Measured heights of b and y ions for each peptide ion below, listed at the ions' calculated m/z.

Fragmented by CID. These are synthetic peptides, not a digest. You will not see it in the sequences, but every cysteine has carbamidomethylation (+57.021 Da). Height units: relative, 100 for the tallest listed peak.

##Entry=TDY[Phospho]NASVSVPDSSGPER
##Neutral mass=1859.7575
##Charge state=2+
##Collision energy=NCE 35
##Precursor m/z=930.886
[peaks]
458.236[2] y4, 545.268[2] y5
574.154[1] b4, 632.300[4] y6
645.192[3] b5, 732.224[2] b6
831.292[9] b7, 844.380[100] y8
918.324[2] b8, 943.448[7] y9
1017.392[19] b9, 1030.480[31] y10
1129.548[5] y11, 1216.580[7] y12
1229.472[1] b11, 1287.618[1] y13
1686.653[1] b16
END

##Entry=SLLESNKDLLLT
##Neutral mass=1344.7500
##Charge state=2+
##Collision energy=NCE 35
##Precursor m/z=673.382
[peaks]
233.150[7] y2, 314.207[2] b3
346.234[2] y3, 443.250[5] b4
459.318[2] y4, 500.769[5] b9++
530.282[2] b5, 557.311[50] b10++
573.324[6] y10++, 574.345[4] y5
613.853[100] b11++, 629.866[3] y11++
644.325[5] b6, 702.440[2] y6
772.420[3] b7, 816.483[3] y7
887.447[2] b8, 903.515[4] y8
1000.531[17] b9, 1032.557[3] y9
1113.615[69] b10, 1145.641[1] y10
1226.699[2] b11
END

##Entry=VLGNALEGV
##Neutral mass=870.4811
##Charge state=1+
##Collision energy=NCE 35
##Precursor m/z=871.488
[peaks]
384.224[6] b4, 417.234[6] y4
455.261[39] b5, 488.271[10] y5
568.345[68] b6, 602.314[10] y6
659.336[68] y7, 697.388[100] b7
754.409[61] b8, 772.420[23] y8
END

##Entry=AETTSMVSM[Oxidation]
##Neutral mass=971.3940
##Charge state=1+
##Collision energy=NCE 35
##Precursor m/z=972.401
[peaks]
302.135[3] b3, 352.154[11] y3
403.182[6] b4, 483.194[21] y4
490.214[9] b5, 570.226[17] y5
621.255[36] b6, 671.274[11] y6
720.323[100] b7, 772.322[29] y7
807.355[46] b8
END

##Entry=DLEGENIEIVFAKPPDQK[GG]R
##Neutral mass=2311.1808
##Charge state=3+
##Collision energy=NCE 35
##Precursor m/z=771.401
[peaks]
229.118[7] b2, 273.161[4] y3++
330.675[3] y4++, 358.161[12] b3
379.201[2] y5++, 415.182[5] b4
417.257[5] y2, 427.728[24] y6++
491.775[17] y7++, 527.294[13] y8++
544.225[8] b5, 545.315[9] y3
600.828[29] y9++, 650.362[27] y10++
658.268[10] b6, 660.342[4] y4
706.904[24] y11++, 729.877[6] b13++
757.395[8] y5, 778.404[2] b14++
826.930[5] b15++, 827.967[32] y13++
854.448[41] y6, 884.444[2] b16++
884.989[45] y14++, 900.395[5] b8
948.473[6] b17++, 949.510[23] y15++
978.021[95] y16++, 982.543[7] y7
1013.479[9] b9, 1042.542[100] y17++
1053.580[6] y8, 1069.542[6] b18++
1099.084[2] y18++, 1112.547[6] b10
1200.648[2] y9, 1259.615[2] b11
1299.717[1] y10, 1330.652[7] b12
1412.801[1] y11, 1458.747[2] b13
END

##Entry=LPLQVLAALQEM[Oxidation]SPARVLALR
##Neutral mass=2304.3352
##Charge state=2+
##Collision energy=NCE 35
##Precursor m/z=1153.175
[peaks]
359.240[11] y3, 452.287[11] b4
472.324[16] y4, 551.355[32] b5
565.329[11] y10++, 571.393[21] y5
664.439[21] b6, 693.880[53] y12++
727.494[11] y6, 735.476[26] b7
750.422[5] y13++, 785.940[11] y14++
798.531[5] y7, 806.513[63] b8
821.459[16] y15++, 867.982[16] b16++
878.001[11] y16++, 895.584[47] y8
917.516[16] b17++, 919.598[47] b9
927.535[11] y17++, 974.058[21] b18++
982.616[42] y9, 991.564[47] y18++
1009.577[32] b19++, 1047.656[68] b10
1066.119[100] b20++, 1096.633[21] y20++
1129.651[100] y10, 1176.699[53] b11
1323.734[11] b12, 1386.752[5] y12
1410.766[5] b13, 1499.836[5] y13
1507.819[5] b14, 1570.873[5] y14
1734.957[11] b16, 1834.026[11] b17
1947.110[11] b18
END

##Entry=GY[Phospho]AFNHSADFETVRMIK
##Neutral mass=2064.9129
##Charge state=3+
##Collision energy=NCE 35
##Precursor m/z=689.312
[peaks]
260.197[3] y2, 274.173[2] y4++
301.058[23] b2, 323.707[2] y5++
372.096[42] b3, 374.231[14] y6++
385.637[3] b6++, 391.237[7] y3
438.752[8] y7++, 464.671[2] b8++
512.286[100] y8++, 519.164[8] b4
522.185[14] b9++, 547.338[13] y4
569.800[9] y9++, 595.719[21] b10++
605.318[7] y10++, 633.207[10] b5
646.407[34] y5, 648.834[39] y11++
660.240[13] b11++, 710.764[3] b12++
717.364[28] y12++, 747.455[43] y6
760.298[5] b13++, 770.266[10] b6
774.385[48] y13++, 838.349[22] b14++
847.920[32] y14++, 857.298[3] b7
876.497[18] y7, 883.438[47] y15++
903.869[26] b15++, 928.335[9] b8
960.411[66] b16++, 1023.566[9] y8
1043.362[43] b9, 1138.593[3] y9
1190.430[4] b10, 1209.630[3] y10
1296.662[2] y11, 1319.473[2] b11
END

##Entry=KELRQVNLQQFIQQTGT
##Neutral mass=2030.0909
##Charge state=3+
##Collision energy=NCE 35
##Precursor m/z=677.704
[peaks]
371.229[4] b3, 406.193[4] y4
434.754[4] b7++, 491.296[10] b8++
527.330[4] b4, 534.252[8] y5
555.325[22] b9++, 619.354[69] b10++
647.336[27] y6, 655.389[8] b5
692.888[20] b11++, 749.430[55] b12++
754.457[4] b6, 794.404[4] y7
813.460[55] b13++, 830.942[2] y14++
868.500[8] b7, 877.489[100] b14++
887.484[4] y15++, 922.463[6] y8
928.013[92] b15++, 952.005[2] y16++
956.524[35] b16++, 981.584[2] b8
END

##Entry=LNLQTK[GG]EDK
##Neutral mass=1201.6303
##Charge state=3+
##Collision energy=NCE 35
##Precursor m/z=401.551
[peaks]
131.574[1] y2++, 147.113[5] y1
228.134[38] b2, 262.140[22] y2
317.164[14] y4++, 341.218[11] b3
367.688[47] y5++, 391.182[20] y3
431.717[14] y6++, 469.277[8] b4
471.256[8] b7++, 488.259[100] y7++
528.770[8] b8++, 545.280[92] y8++
570.325[3] b5, 633.320[4] y4
734.368[8] y5, 862.427[2] y6
END

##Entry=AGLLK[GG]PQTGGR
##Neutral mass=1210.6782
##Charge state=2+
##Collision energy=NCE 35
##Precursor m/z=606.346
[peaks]
242.150[7] b3, 289.162[2] y3
355.234[6] b4, 390.210[3] y4
429.233[11] y7++, 485.775[18] y8++
518.268[2] y5, 542.317[9] y9++
570.828[3] y10++, 597.372[83] b5
615.321[100] y6, 822.483[2] b7
857.459[23] y7, 923.531[3] b8
970.543[3] y8
END

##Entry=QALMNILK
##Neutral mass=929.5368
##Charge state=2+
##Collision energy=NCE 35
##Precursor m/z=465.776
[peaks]
147.113[22] y1, 260.197[22] y2
366.228[33] y6++, 373.281[22] y3
487.324[100] y4, 618.364[56] y5
731.448[33] y6
END

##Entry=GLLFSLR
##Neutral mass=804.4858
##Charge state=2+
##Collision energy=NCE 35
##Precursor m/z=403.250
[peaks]
171.113[30] b2, 175.119[2] y1
284.197[52] b3, 288.203[5] y2
318.197[62] y5++, 374.739[2] y6++
375.235[31] y3, 431.265[17] b4
518.297[3] b5, 522.303[100] y4
631.381[2] b6, 635.388[82] y5
END

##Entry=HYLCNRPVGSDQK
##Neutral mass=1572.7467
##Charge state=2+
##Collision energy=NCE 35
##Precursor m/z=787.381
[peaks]
275.171[18] y2, 301.130[24] b2
390.198[2] y3, 414.214[5] b3
534.252[8] y5, 574.244[3] b4
633.320[3] y6, 637.320[7] y11++
650.299[45] b11++, 688.287[3] b5
714.328[44] b12++, 718.851[37] y12++
730.373[19] y7, 844.388[20] b6
886.474[6] y8, 1000.517[11] y9
1040.509[16] b8, 1097.531[3] b9
1160.548[18] y10, 1184.563[3] b10
1273.632[34] y11, 1299.590[100] b11
1436.695[5] y12
END

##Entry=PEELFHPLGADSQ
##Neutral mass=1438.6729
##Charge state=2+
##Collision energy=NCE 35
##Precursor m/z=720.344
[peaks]
227.103[7] b2, 234.108[5] y2
349.135[3] y3, 356.145[10] b3
377.182[3] b6++, 412.698[1] y8++
469.229[10] b4, 477.194[7] y5
482.250[3] b8++, 486.233[2] y9++
510.761[3] b9++, 542.775[3] y10++
546.280[4] b10++, 590.278[9] y6
603.793[18] b11++, 607.296[3] y11++
616.298[12] b5, 647.309[15] b12++
671.817[11] y12++, 687.331[100] y7
753.357[72] b6, 824.390[21] y8
850.409[3] b7, 963.493[21] b8
971.458[14] y9, 1020.515[6] b9
1084.542[8] y10, 1091.552[11] b10
1206.579[19] b11, 1213.585[12] y11
1293.611[12] b12, 1342.627[2] y12
END